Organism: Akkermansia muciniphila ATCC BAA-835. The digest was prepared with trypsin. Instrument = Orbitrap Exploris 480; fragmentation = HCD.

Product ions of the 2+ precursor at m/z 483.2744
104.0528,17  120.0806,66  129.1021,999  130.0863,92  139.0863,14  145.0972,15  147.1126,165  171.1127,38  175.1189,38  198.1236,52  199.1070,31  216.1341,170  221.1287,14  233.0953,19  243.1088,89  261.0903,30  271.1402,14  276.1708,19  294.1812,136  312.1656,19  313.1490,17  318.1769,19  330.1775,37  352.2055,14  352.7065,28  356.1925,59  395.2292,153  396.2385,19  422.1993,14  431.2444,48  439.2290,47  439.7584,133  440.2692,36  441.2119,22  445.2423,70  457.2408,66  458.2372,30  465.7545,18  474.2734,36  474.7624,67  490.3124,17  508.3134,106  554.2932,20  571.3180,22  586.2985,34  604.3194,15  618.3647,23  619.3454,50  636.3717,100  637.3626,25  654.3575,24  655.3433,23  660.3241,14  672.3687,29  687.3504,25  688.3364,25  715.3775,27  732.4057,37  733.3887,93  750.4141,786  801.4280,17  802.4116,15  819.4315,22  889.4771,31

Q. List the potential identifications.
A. SKNQLTFK [99%]

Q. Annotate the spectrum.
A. 147.11: y1 | 294.18: y2 | 395.23: y3 | 508.31: y4 | 636.37: y5 | 750.41: y6 | 439.76: y7++ | 216.13: b2 | 330.18: b3 | 458.24: b4 | 571.32: b5 | 672.37: b6 | 819.43: b7 | 129.10: y1-H2O | 130.09: y1-NH3 | 276.17: y2-H2O | 618.36: y5-H2O | 619.35: y5-NH3 | 732.41: y6-H2O | 733.39: y6-NH3 | 431.24: y7-NH3++ | 198.12: b2-H2O | 199.11: b2-NH3 | 312.17: b3-H2O | 313.15: b3-NH3 | 441.21: b4-NH3 | 554.29: b5-NH3 | 654.36: b6-H2O | 655.34: b6-NH3 | 801.43: b7-H2O | 802.41: b7-NH3 | 474.27: parent-H2O++ | 474.76: parent-NH3++ | 243.11: int. NQ | 356.19: int. NQL | 457.24: int. NQLT | 120.08: imm. F

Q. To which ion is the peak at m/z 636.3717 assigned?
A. The ion at m/z 636.3717 is y5, corresponding to the last 5 residues (QLTFK), charge 1+.

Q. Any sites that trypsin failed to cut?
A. Missed cleavages: 1; C-terminal to K2.

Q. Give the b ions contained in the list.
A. b2, b3, b4, b5, b6 and b7.

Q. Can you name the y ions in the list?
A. y1, y2, y3, y4, y5, y6 and y7.